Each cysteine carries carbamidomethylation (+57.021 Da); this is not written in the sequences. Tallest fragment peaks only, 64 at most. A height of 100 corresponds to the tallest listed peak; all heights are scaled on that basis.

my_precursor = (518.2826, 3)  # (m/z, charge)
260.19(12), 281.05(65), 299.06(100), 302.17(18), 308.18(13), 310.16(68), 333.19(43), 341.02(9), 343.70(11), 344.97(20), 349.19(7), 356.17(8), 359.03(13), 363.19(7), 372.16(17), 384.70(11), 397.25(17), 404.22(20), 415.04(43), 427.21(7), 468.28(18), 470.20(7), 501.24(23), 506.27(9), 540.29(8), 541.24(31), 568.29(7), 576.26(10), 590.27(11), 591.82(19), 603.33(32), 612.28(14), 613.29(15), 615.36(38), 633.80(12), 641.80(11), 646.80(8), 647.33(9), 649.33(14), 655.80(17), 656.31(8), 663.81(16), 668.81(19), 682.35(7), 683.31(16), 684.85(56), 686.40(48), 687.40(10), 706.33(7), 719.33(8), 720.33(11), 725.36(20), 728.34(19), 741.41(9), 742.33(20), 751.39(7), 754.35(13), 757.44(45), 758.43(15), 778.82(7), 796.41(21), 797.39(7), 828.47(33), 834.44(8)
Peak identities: 260.19 = y2 +LK, 397.25 = y3 +H, 468.28 = y4 +A, 615.36 = y5 +F, 308.18 = y5++, 686.40 = y6 +A, 343.70 = y6++, 757.44 = y7 +A, 828.47 = y8 +A, 591.82 = y9++ +K[Biotin], 649.33 = y10++ +D, 684.85 = y11++ +A, 741.41 = y12++ +L, 725.36 = b5, 363.19 = b5++, 796.41 = b6 +A, 647.33 = b11++, 356.17 = FAH internal, 427.21 = AFAH internal, 541.24 = ADK[Biotin] internal, 612.28 = ADK[Biotin]A internal
Best candidate: ALADK[Biotin]AAAFAHLK [good, 90%]
PTMs: biotinylation on K5
Formula: C71H113N19O18S
Precursor error: +1.8 ppm
Intensity explained: 36%
Backbone bonds with an ion: 11 of 12
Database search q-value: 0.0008
Neutral mass: 1551.826 Da

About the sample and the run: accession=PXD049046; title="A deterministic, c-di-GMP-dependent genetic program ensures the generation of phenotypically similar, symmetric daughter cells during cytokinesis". Source organism: Myxococcus xanthus. Sample details: material: cells; treatment: biotin 100 µM and cephalexin 35 µg/ml; time: 4 h; medium: 1% CTT liquid medium; extract: streptavidin enrichment of biotinylated proteins, on-bead tryptic digest. Digestion of the proteins employed trypsin. Run on Orbitrap Exploris 480, fragmented with HCD.